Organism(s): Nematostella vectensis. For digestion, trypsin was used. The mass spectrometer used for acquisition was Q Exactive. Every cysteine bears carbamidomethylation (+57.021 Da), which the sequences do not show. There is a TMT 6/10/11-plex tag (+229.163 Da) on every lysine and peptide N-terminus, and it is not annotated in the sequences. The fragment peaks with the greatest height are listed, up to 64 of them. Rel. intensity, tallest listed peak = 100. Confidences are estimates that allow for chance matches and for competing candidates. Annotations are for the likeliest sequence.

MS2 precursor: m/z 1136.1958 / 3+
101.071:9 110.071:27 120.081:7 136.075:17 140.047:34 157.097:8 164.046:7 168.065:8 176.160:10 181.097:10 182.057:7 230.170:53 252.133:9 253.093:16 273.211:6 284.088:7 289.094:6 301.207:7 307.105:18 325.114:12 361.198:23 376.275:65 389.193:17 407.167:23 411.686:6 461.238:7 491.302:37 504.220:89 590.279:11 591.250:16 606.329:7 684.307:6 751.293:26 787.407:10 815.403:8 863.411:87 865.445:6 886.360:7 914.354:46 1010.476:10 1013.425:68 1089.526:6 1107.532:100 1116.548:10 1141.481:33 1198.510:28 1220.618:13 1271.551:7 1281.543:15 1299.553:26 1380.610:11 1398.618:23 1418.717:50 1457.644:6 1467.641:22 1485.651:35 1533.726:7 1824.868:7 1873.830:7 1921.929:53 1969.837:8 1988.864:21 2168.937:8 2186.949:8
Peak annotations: none made
Candidate: no reliable match